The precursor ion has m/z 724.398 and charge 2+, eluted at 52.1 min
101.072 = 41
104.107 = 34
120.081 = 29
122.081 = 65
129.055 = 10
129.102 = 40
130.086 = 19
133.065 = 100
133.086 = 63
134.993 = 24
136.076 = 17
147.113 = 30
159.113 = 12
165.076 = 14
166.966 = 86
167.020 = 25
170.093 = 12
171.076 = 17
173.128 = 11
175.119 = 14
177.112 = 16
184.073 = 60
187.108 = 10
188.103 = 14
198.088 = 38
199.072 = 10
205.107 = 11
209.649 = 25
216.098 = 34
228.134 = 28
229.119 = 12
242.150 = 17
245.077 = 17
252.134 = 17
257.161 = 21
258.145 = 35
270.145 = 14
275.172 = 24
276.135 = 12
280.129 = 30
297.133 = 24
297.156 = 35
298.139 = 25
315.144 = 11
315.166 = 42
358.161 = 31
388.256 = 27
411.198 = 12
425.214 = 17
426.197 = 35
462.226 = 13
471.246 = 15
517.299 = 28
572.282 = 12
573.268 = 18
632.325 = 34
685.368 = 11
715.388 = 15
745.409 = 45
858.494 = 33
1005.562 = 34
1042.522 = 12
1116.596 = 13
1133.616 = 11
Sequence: QSVQFIIDELQK, probability 99%
Elemental formula: C65H106N16O21
Matched intensity: 56%
Bonds covered: 10 of 11
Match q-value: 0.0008
Order taken from the database: Q1-S2
Peak labels: y1 (147.113); y2 (275.172); y3 (388.256); y4 (517.299); y5 (632.325); y6 (745.409); y7 (858.494); y8 (1005.562); y9 (1133.616); b2 (216.098); b3 (315.166); y1-H2O (129.102); y1-NH3 (130.086); y2-H2O (257.161); y2-NH3 (258.145); y9-NH3 (1116.596); b2-H2O (198.088); b2-NH3 (199.072); b3-H2O (297.156); b3-NH3 (298.139); b4-H2O (425.214); b4-NH3 (426.197); b5-H2O (572.282); b5-NH3 (573.268); b6-H2O (685.368); b9-H2O (1042.522); a1 (101.072); a2 (188.103); parent-H2O++ (715.388); internal SV-CO (159.113); internal SV (187.108); internal VQ (228.134); internal ID (229.119); internal LQ (242.150); internal DE (245.077); internal QF (276.135); internal IDE (358.161); internal IIDE (471.246); immonium F (120.081)

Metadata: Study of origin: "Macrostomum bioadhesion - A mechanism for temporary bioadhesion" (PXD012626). Source organism: Macrostomum lignano. The sample: strain: DV1. Digestion was done with trypsin. For these measurements the instrument was Q Exactive and fragmentation was done by HCD.